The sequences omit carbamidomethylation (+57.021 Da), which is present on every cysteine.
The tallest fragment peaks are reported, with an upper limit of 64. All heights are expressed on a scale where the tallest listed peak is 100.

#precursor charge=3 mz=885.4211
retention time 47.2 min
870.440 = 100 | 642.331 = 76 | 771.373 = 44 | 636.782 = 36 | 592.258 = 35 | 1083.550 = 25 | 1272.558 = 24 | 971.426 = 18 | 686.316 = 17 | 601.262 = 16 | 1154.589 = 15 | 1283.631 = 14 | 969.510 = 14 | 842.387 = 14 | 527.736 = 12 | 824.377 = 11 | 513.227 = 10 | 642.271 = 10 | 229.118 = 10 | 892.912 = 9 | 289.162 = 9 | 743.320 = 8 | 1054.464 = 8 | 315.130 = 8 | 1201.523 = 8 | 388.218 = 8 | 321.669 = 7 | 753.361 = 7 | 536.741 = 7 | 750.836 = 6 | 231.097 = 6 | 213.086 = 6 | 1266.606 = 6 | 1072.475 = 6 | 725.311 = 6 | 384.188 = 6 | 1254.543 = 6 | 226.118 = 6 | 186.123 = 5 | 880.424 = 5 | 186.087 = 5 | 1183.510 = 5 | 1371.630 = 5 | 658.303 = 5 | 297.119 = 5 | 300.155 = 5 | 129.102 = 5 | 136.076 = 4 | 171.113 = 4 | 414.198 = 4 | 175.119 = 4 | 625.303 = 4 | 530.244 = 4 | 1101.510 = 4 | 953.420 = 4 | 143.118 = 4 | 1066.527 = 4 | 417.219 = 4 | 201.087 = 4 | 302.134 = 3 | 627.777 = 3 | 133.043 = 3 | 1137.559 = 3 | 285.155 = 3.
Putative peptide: SPQAEETVETEAVEANVVEPQQGGR
Reliability: high
Lower-ranked matches: PSQAEETVETEAVEANVVEPQQGGR - very low
The peaks leave doubt about the order of one residue pair.
Modifications: none; Monoisotopic mass: 2653.2467 Da; Mass error: -2.0 ppm; Matched intensity: 75%
Fragment assignments under the best match:
y1	175.12
y3	289.16
y4	417.22
y6	642.33
y6^2+	321.67
y7	771.37
y8	870.44
y9	969.51
y10	1083.55
y11	1154.59
y12	1283.63
b4	384.19
b5	513.23
b6	642.27
b7	743.32
b8	842.39
b9	971.43
b10	1072.48
b11	1201.52
b12	1272.56
b13	1371.63
y6-NH3	625.30
y7-H2O	753.36
y10-NH3	1066.53
y11-NH3	1137.56
y12-NH3	1266.61
b7-H2O	725.31
b8-H2O	824.38
b9-H2O	953.42
b10-H2O	1054.46
b11-H2O	1183.51
b12-H2O	1254.54
a3	285.16
internal AV-CO	143.12
internal AV	171.11
internal AN	186.09
internal AE	201.09
internal ET-H2O	213.09
internal PQ	226.12
internal VE	229.12
internal ET	231.10
internal EAN-H2O	297.12
internal EAV	300.16
internal TEA	302.13
internal EAN	315.13
internal VEAN	414.20

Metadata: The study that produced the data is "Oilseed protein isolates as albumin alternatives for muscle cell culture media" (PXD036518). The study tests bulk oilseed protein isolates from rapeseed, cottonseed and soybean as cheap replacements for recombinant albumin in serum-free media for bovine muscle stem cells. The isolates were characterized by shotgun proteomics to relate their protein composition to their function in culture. Sample conditions: organism: Brassica napus; material: rapeseed protein isolate; extract: alkaline extraction, acid precipitation, soluble at pH 7.2, ultrafiltration 3 kDa. enzyme=trypsin. Fragment spectra were generated by HCD and measured on Orbitrap Exploris 480.